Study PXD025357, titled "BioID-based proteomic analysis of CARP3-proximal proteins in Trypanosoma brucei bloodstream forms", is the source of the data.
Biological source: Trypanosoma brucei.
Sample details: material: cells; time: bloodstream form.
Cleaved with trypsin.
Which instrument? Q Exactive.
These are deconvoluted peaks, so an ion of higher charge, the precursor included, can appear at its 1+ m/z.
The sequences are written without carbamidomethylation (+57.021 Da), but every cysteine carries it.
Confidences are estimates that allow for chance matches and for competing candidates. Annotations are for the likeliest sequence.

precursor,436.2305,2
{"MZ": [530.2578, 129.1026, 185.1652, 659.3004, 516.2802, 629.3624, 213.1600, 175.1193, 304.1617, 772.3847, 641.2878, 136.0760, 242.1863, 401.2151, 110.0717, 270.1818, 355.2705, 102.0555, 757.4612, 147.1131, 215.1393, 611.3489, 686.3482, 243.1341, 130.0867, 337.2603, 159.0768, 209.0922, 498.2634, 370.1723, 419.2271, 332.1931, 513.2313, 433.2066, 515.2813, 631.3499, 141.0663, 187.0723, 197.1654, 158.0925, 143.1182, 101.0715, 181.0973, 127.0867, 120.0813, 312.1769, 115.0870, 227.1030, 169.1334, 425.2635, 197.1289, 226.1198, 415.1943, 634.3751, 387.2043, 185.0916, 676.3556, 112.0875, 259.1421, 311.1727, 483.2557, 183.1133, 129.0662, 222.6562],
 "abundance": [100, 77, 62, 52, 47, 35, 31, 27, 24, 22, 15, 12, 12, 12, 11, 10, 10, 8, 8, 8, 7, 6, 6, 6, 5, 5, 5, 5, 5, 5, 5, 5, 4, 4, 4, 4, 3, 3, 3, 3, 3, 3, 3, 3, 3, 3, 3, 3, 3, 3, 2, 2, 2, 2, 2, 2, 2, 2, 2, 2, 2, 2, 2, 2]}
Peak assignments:
| m/z | ion |
|---|---|
| 175.1193 | y1 +R |
| 304.1617 | y2 +E |
| 433.2066 | y3 +E |
| 530.2578 | y4 +P |
| 659.3004 | y5 +E |
| 772.3847 | y6 +L |
| 213.1600 | b2 +VL |
| 158.0925 | y1-NH3 |
| 415.1943 | y3-H2O |
| 513.2313 | y4-NH3 |
| 641.2878 | y5-H2O |
| 185.1652 | a2 |
| 209.0922 | int. EP-H2O |
| 215.1393 | int. LE-CO |
| 227.1030 | int. EP |
| 243.1341 | int. LE |
| 102.0555 | E immonium |
| 112.0875 | R-NH3 immonium |
ID: VLEPEER
Certainty: 0.99
Modified residues: none
Monoisotopic mass: 870.4447 Da
Explained intensity: 52%
Bonds covered: 6 of 6
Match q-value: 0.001
Protein's organism: Trypanosoma brucei
Observed mass: 870.446 Da
Order taken from the database: none